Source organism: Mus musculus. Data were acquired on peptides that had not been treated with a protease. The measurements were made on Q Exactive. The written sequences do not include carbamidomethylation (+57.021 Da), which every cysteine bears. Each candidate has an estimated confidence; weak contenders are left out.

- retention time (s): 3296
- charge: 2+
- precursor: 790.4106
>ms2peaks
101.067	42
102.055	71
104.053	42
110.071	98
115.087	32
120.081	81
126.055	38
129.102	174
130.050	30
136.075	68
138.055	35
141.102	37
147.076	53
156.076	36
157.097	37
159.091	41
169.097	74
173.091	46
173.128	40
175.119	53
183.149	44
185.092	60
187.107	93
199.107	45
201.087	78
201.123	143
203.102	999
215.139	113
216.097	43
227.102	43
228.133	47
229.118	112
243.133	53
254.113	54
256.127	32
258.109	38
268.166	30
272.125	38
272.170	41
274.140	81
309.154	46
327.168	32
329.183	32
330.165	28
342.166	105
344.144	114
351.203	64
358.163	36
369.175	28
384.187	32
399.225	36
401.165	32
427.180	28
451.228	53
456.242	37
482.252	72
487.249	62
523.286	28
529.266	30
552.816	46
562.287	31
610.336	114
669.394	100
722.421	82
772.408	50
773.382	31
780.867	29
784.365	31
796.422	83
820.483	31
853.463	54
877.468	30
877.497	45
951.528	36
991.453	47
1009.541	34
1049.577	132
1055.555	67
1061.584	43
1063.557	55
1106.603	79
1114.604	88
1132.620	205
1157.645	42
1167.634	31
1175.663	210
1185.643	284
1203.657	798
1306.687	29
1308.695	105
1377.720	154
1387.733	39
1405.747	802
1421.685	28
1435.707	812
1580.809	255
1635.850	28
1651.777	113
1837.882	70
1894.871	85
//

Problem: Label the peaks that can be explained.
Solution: y2 = 203.102, y15 = 1405.747, b15 = 1377.720, int. PPGVMK = 610.336, y14 = 1308.695, y9 = 796.422, y3 = 274.140, y11 = 1055.555, int. PPGV = 351.203, y2-18 = 185.092, b3-18 = 254.113, a2 = 147.076, immonium M = 104.053, y15-18 = 1387.733, b3 = 272.125, y3-18 = 256.127, b8-17^2+ = 384.187, y4-18 = 327.168, int. PLG = 268.166, y6 = 529.266, b14 = 1306.687, b4 = 369.175, int. PLGPSA = 523.286

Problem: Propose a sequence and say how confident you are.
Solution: SSPPGVMKPLGPSAAPS
Match confidence: near certain, 99%

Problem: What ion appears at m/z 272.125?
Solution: Ion b3 is the peak at m/z 272.125: the first 3 residues (SSP), charge 1+.

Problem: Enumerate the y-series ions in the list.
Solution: y2, y3, y6, y9, y11, y14 and y15.

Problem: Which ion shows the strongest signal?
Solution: m/z 203.102: y2, the last 2 residues (PS), charge 1+.

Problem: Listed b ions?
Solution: b3, b4, b14 and b15.